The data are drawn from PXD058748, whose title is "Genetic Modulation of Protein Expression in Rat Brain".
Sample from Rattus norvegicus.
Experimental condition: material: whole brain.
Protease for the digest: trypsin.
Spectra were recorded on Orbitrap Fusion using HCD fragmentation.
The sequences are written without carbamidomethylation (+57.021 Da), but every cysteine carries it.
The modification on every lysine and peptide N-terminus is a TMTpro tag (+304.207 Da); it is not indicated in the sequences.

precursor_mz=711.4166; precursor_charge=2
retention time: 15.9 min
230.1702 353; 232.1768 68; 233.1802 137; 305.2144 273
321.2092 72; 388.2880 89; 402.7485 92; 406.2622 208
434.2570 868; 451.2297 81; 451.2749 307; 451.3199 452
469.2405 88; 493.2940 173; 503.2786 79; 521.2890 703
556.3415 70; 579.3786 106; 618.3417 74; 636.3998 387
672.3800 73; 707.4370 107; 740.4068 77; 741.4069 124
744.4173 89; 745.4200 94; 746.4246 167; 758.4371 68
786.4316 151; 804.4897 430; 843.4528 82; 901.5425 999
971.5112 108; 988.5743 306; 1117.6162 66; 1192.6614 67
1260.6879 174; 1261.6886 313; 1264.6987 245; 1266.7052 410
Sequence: ESPPAGQK (confidence 99%)
Modified residues: only the fixed ones
Chemical formula: C50[13C]14H106N12[15N]4O19
Calculated monoisotopic mass: 1420.8171 Da
Mass error: +1.1 ppm
Intensity explained: 69%
Cleavages seen: 7 of 7
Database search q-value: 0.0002
Neutral mass: 1420.819 Da
Residues the ladder does not order: none
Peak labels: 305.2144: whole tag, 402.7485: y5++, 406.2622: a1, 434.2570: b1, 451.2297: int. PPAGQ, 451.2749: y6++, 451.3199: y1, 493.2940: a2, 503.2786: b2-H2O, 521.2890: b2, 579.3786: y2, 618.3417: b3, 636.3998: y3, 707.4370: y4, 758.4371: a5, 786.4316: b5, 804.4897: y5, 843.4528: b6, 901.5425: y6, 971.5112: b7, 988.5743: y7